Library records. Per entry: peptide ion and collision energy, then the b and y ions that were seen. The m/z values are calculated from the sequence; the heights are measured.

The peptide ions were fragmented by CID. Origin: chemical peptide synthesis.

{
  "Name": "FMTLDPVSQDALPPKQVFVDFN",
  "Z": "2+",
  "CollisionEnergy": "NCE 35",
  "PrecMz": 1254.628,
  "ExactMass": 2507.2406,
  "peakList": [[380.164, 1, "b3"], [395.156, 1, "y3"], [493.248, 1, "b4"], [494.225, 1, "y4"], [608.275, 3, "b5"], [641.293, 4, "y5"], [652.356, 1, "y11++"], [705.328, 1, "b6"], [740.361, 2, "y6"], [745.388, 1, "y13++"], [804.396, 4, "b7"], [809.417, 2, "y14++"], [820.921, 3, "b15++"], [868.420, 2, "y7"], [884.951, 2, "b16++"], [891.428, 2, "b8"], [902.467, 2, "y16++"], [934.485, 1, "b17++"], [950.994, 10, "y17++"], [996.515, 5, "y8"], [1008.019, 4, "b18++"], [1008.507, 4, "y18++"], [1019.487, 5, "b9"], [1057.553, 13, "b19++"], [1065.049, 4, "y19++"], [1093.568, 5, "y9"], [1115.067, 8, "b20++"], [1115.573, 8, "y20++"], [1134.514, 5, "b10"], [1181.093, 4, "y21++"], [1190.620, 100, "y10"], [1205.551, 8, "b11"], [1303.704, 6, "y11"], [1318.635, 50, "b12"], [1374.742, 3, "y12"], [1415.688, 1, "b13"], [1489.769, 3, "y13"], [1512.740, 1, "b14"], [1617.827, 1, "y14"], [1640.835, 1, "b15"], [1704.859, 5, "y15"], [1768.894, 2, "b16"], [1803.928, 1, "y16"], [1867.962, 8, "b17"], [1900.980, 5, "y17"]]
}

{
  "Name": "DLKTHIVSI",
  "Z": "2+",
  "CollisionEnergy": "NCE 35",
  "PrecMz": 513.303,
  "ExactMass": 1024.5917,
  "peakList": [[219.134, 40, "y2"], [229.118, 12, "b2"], [298.164, 3, "b5++"], [318.202, 8, "y3"], [354.706, 19, "b6++"], [357.213, 4, "b3"], [399.248, 16, "y7++"], [404.240, 51, "b7++"], [431.286, 7, "y4"], [447.756, 100, "b8++"], [455.790, 71, "y8++"], [458.261, 5, "b4"], [568.345, 5, "y5"], [595.320, 15, "b5"], [669.393, 8, "y6"], [708.404, 32, "b6"], [797.488, 9, "y7"], [807.472, 63, "b7"], [894.504, 11, "b8"]]
}

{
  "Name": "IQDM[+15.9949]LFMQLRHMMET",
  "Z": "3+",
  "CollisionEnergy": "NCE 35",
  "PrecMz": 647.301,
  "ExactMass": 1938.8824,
  "peakList": [[242.150, 4, "b2"], [249.108, 1, "y2"], [357.177, 1, "b3"], [380.149, 1, "y3"], [459.220, 1, "y7++"], [504.212, 1, "b4"], [511.189, 1, "y4"], [523.250, 2, "y8++"], [588.770, 8, "y9++"], [617.296, 3, "b5"], [662.304, 4, "y10++"], [715.358, 3, "b11++"], [718.846, 3, "y11++"], [764.365, 1, "b6"], [780.878, 5, "b12++"], [792.364, 7, "y12++"], [804.349, 2, "y6"], [846.398, 11, "b13++"], [849.877, 100, "y13++"], [895.405, 1, "b7"], [910.919, 8, "b14++"], [913.906, 21, "y14++"], [917.433, 1, "y7"], [1023.464, 1, "b8"], [1045.492, 1, "y8"], [1136.548, 1, "b9"], [1176.532, 1, "y9"], [1292.649, 1, "b10"], [1323.601, 1, "y10"], [1436.685, 1, "y11"]]
}

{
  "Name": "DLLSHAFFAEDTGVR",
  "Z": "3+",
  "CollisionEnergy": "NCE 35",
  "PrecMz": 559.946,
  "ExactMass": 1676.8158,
  "peakList": [[166.108, 1, "y3++"], [175.119, 10, "y1"], [216.632, 3, "y4++"], [229.118, 21, "b2"], [274.145, 10, "y5++"], [274.187, 10, "y2"], [319.169, 1, "b6++"], [331.209, 51, "y3"], [338.667, 13, "y6++"], [342.202, 7, "b3"], [374.185, 36, "y7++"], [392.703, 12, "b7++"], [429.234, 6, "b4"], [432.257, 41, "y4"], [447.719, 56, "y8++"], [466.237, 78, "b8++"], [501.756, 97, "b9++"], [521.254, 2, "y9++"], [547.283, 100, "y5"], [556.772, 1, "y10++"], [566.277, 21, "b10++"], [566.293, 21, "b5"], [623.791, 35, "b11++"], [625.302, 4, "y11++"], [637.330, 6, "b6"], [668.818, 28, "y12++"], [674.314, 53, "b12++"], [676.326, 93, "y6"], [702.825, 16, "b13++"], [725.360, 80, "y13++"], [747.363, 49, "y7"], [752.359, 25, "b14++"], [784.399, 58, "b7"], [894.432, 16, "y8"], [931.467, 52, "b8"], [1002.504, 28, "b9"], [1041.500, 1, "y9"], [1112.537, 1, "y10"], [1131.547, 3, "b10"], [1246.574, 1, "b11"], [1336.628, 1, "y12"], [1404.643, 1, "b13"]]
}

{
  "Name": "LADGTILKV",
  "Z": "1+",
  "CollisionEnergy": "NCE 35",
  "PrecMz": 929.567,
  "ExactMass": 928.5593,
  "peakList": [[300.155, 4, "b3"], [357.177, 9, "b4"], [359.265, 16, "y3"], [458.225, 13, "b5"], [472.349, 14, "y4"], [571.309, 56, "b6"], [573.397, 4, "y5"], [630.419, 100, "y6"], [684.393, 53, "b7"], [745.445, 30, "y7"], [812.488, 45, "b8"], [816.483, 4, "y8"]]
}

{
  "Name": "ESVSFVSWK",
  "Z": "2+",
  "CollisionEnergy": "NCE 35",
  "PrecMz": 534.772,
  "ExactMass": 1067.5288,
  "peakList": [[217.082, 3, "b2"], [260.150, 2, "y4++"], [316.150, 6, "b3"], [333.192, 15, "y2"], [377.200, 2, "y6++"], [403.182, 4, "b4"], [420.224, 92, "y3"], [426.734, 10, "y7++"], [470.250, 4, "y8++"], [519.293, 100, "y4"], [550.251, 1, "b5"], [649.319, 3, "b6"], [666.361, 46, "y5"], [736.351, 4, "b7"], [753.393, 83, "y6"], [852.461, 7, "y7"], [922.430, 4, "b8"], [939.493, 3, "y8"]]
}

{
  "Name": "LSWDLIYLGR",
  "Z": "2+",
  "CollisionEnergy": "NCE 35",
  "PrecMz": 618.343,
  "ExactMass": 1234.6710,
  "peakList": [[175.119, 1, "y1"], [201.123, 5, "b2"], [232.140, 19, "y2"], [311.190, 1, "y5++"], [345.224, 23, "y3"], [367.732, 1, "y6++"], [387.203, 1, "b3"], [502.230, 19, "b4"], [508.288, 100, "y4"], [518.285, 43, "y8++"], [561.801, 3, "y9++"], [621.372, 1, "y5"], [728.398, 36, "b6"], [734.456, 23, "y6"], [849.483, 23, "y7"], [891.461, 12, "b7"], [1004.545, 13, "b8"], [1035.562, 27, "y8"], [1061.567, 4, "b9"], [1122.594, 6, "y9"]]
}

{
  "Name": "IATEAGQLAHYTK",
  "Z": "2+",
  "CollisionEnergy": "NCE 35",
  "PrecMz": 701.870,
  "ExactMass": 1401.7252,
  "peakList": [[248.160, 8, "y2"], [286.176, 3, "b3"], [411.224, 19, "y3"], [415.219, 3, "b4"], [430.735, 1, "y7++"], [459.246, 1, "y8++"], [486.256, 5, "b5"], [494.764, 8, "y9++"], [543.277, 2, "b6"], [548.283, 38, "y4"], [559.285, 7, "y10++"], [578.293, 1, "b11++"], [609.809, 100, "y11++"], [619.320, 30, "y5"], [628.817, 1, "b12++"], [645.328, 21, "y12++"], [671.336, 10, "b7"], [732.404, 19, "y6"], [784.420, 6, "b8"], [855.457, 9, "b9"], [860.462, 8, "y7"], [917.484, 59, "y8"], [988.521, 38, "y9"], [992.516, 26, "b10"], [1117.564, 11, "y10"], [1155.579, 18, "b11"], [1218.611, 10, "y11"], [1256.627, 12, "b12"], [1289.648, 1, "y12"]]
}

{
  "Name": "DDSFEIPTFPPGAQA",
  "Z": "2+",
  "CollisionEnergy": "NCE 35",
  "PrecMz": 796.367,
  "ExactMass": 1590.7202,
  "peakList": [[231.061, 1, "b2"], [289.151, 1, "y3"], [318.093, 2, "b3"], [346.172, 1, "y4"], [443.225, 3, "y5"], [465.162, 4, "b4"], [540.278, 22, "y6"], [594.204, 15, "b5"], [687.346, 22, "y7"], [707.288, 95, "b6"], [804.341, 3, "b7"], [885.446, 100, "y9"], [905.389, 4, "b8"], [998.531, 10, "y10"], [1052.457, 22, "b9"], [1127.573, 5, "y11"], [1149.510, 4, "b10"], [1246.563, 4, "b11"], [1274.642, 3, "y12"], [1303.584, 3, "b12"], [1361.674, 1, "y13"], [1374.621, 5, "b13"], [1476.701, 1, "y14"]]
}

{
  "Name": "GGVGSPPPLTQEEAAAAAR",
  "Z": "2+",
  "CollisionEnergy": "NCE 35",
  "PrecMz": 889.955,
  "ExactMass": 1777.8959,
  "peakList": [[246.156, 1, "y2"], [271.140, 1, "b4"], [317.193, 7, "y3"], [358.172, 11, "b5"], [388.230, 11, "y4"], [455.225, 8, "b6"], [459.267, 7, "y5"], [509.252, 1, "y10++"], [530.305, 12, "y6"], [552.278, 4, "b7"], [565.794, 1, "y11++"], [614.320, 27, "y12++"], [649.330, 1, "b8"], [659.347, 12, "y7"], [662.846, 57, "y13++"], [754.889, 55, "y15++"], [762.414, 6, "b9"], [783.400, 11, "y16++"], [788.390, 16, "y8"], [832.934, 4, "y17++"], [861.444, 2, "y18++"], [863.462, 10, "b10"], [916.448, 30, "y9"], [991.521, 3, "b11"], [1017.496, 35, "y10"], [1120.563, 3, "b12"], [1130.580, 4, "y11"], [1227.633, 46, "y12"], [1249.606, 4, "b13"], [1320.643, 3, "b14"], [1324.686, 98, "y13"], [1391.680, 4, "b15"], [1421.738, 100, "y14"], [1462.717, 5, "b16"], [1508.770, 2, "y15"], [1533.754, 4, "b17"], [1565.792, 2, "y16"], [1604.792, 3, "b18"]]
}

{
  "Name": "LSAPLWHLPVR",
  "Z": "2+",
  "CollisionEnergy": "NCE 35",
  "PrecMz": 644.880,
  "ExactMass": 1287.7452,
  "peakList": [[201.123, 1, "b2"], [272.160, 1, "b3"], [274.187, 1, "y2"], [311.195, 1, "y5++"], [369.213, 2, "b4"], [371.240, 22, "y3"], [403.221, 1, "b7++"], [404.235, 6, "y6++"], [460.777, 2, "y7++"], [482.297, 2, "b5"], [484.324, 20, "y4"], [509.303, 100, "y8++"], [544.822, 43, "y9++"], [588.338, 10, "y10++"], [621.383, 33, "y5"], [668.377, 1, "b6"], [805.436, 9, "b7"], [807.462, 20, "y6"], [918.520, 15, "b8"], [920.547, 5, "y7"], [1015.572, 1, "b9"], [1017.599, 15, "y8"], [1088.636, 2, "y9"], [1114.641, 3, "b10"], [1175.668, 1, "y10"]]
}

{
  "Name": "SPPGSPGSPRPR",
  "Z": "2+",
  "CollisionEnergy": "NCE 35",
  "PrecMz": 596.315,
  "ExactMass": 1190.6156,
  "peakList": [[175.119, 3, "y1"], [185.092, 8, "b2"], [272.172, 15, "y2"], [282.145, 3, "b3"], [335.193, 2, "y6++"], [339.166, 7, "b4"], [383.720, 14, "y7++"], [426.198, 15, "b5"], [427.236, 7, "y8++"], [428.273, 2, "y3"], [455.746, 5, "y9++"], [460.733, 1, "b10++"], [504.273, 100, "y10++"], [509.259, 4, "b11++"], [523.251, 5, "b6"], [525.326, 17, "y4"], [552.799, 54, "y11++"], [580.273, 6, "b7"], [612.358, 5, "y5"], [667.305, 4, "b8"], [669.379, 6, "y6"], [766.432, 50, "y7"], [853.464, 6, "y8"], [910.485, 39, "y9"], [920.458, 17, "b10"], [1007.538, 48, "y10"], [1017.511, 5, "b11"]]
}

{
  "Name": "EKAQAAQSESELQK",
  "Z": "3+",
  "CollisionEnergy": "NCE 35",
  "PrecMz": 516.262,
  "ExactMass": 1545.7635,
  "peakList": [[147.113, 2, "y1"], [194.631, 1, "y3++"], [258.145, 6, "b2"], [259.153, 1, "y4++"], [264.642, 1, "b5++"], [275.171, 7, "y2"], [300.161, 10, "b6++"], [329.182, 3, "b3"], [388.255, 12, "y3"], [407.706, 12, "b8++"], [457.241, 15, "b4"], [474.735, 24, "y8++"], [510.254, 1, "y9++"], [517.298, 1, "y4"], [528.278, 8, "b5"], [580.265, 5, "b11++"], [599.315, 19, "b6"], [604.330, 98, "y5"], [609.802, 4, "y11++"], [636.807, 14, "b12++"], [645.320, 10, "y12++"], [700.836, 28, "b13++"], [709.368, 27, "y13++"], [727.373, 15, "b7"], [733.373, 42, "y6"], [814.405, 3, "b8"], [820.405, 100, "y7"], [943.448, 1, "b9"], [948.463, 15, "y8"], [1019.500, 1, "y9"], [1030.480, 1, "b10"], [1090.537, 1, "y10"], [1159.523, 1, "b11"], [1272.607, 1, "b12"]]
}